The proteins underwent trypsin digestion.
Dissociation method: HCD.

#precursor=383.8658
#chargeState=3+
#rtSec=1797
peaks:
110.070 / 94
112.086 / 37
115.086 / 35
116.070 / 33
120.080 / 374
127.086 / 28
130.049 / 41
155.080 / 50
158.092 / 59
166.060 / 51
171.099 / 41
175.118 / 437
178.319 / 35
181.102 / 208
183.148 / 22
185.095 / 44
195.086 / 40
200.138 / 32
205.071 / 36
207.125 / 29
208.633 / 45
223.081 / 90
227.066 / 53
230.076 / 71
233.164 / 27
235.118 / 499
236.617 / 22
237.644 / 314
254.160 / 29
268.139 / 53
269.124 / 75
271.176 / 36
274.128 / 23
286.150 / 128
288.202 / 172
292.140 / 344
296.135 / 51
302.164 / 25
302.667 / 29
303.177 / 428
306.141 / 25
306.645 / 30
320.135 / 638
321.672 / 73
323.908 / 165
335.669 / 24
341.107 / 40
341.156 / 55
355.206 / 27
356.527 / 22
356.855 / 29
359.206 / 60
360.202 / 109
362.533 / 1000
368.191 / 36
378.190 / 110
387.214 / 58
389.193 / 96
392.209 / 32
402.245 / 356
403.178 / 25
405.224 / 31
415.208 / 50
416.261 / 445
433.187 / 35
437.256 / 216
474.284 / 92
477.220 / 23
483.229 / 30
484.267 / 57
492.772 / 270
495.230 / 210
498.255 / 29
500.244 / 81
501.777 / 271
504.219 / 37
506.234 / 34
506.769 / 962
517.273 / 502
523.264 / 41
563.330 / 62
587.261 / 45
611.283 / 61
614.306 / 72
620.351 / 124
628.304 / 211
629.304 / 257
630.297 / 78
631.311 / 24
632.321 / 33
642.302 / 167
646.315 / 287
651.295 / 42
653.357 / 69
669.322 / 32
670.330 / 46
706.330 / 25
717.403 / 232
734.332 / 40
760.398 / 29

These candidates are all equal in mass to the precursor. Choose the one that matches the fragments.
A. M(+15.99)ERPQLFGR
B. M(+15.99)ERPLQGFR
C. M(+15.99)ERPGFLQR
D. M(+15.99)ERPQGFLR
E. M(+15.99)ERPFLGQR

Option: C; peptide: M(+15.99)ERPGFLQR.

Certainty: 0.99
Fragment assignments: 112.086 Imm-R-NH3 | 120.080 Imm-F | 158.092 y1-NH3 | 175.118 y1 | 208.633 y3++ | 286.150 y2-NH3 | 302.164 y5-NH3++ | 303.177 y2 | 359.206 y6++ | 362.533 precursor-CH4SO+++ | 378.190 precursor-NH3+++ | 415.208 b7-H2O++ | 416.261 y3 | 433.187 b3 | 437.256 y7++ | 492.772 y8-H2O++ | 501.777 y8++ | 523.264 b5-CH4SO | 563.330 y4 | 587.261 b5 | 620.351 y5 | 670.330 b6-CH4SO | 706.330 a6 | 717.403 y6 | 734.332 b6